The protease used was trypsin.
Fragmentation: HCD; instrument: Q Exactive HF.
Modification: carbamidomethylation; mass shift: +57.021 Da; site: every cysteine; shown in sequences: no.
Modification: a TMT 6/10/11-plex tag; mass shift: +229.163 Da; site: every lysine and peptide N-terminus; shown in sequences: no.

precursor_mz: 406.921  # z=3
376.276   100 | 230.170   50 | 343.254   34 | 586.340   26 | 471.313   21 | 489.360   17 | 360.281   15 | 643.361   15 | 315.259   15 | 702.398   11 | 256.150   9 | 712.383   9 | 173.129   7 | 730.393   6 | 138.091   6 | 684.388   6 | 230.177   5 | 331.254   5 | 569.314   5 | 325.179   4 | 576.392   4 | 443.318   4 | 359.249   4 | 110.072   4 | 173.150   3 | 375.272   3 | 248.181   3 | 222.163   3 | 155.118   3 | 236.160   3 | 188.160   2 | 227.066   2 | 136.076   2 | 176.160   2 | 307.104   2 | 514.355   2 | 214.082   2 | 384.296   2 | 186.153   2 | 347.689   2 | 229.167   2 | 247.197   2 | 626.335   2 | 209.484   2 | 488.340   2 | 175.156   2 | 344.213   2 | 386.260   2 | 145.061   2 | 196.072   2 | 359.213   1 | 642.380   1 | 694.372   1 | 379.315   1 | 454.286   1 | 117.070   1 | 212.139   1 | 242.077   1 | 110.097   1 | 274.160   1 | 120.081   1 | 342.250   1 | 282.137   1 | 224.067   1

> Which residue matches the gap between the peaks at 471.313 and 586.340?
The residue matching the gap of 115.027 is aspartate (D), residue mass 115.027.

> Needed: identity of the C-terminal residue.
Lysine, symbol K.

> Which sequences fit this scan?
LQDGSIK, probability 0.99

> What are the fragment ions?
- int(GS), 145.06
- cleaved tag, 230.17
- a(1), 315.26
- b(1), 343.25
- y(1)-NH3, 359.25
- y(1), 376.28
- a(2), 443.32
- b(2)-NH3, 454.29
- b(2), 471.31
- y(2), 489.36
- b(3)-NH3, 569.31
- y(3), 576.39
- b(3), 586.34
- b(4)-NH3, 626.34
- b(4), 643.36
- a(5), 702.40
- b(5)-H2O, 712.38
- b(5), 730.39

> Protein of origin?
Protein-L-isoaspartate(D-aspartate) O-methyltransferase (PCMT1, P22061), residues 198 to 204.

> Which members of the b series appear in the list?
b1, b2, b3, b4 and b5.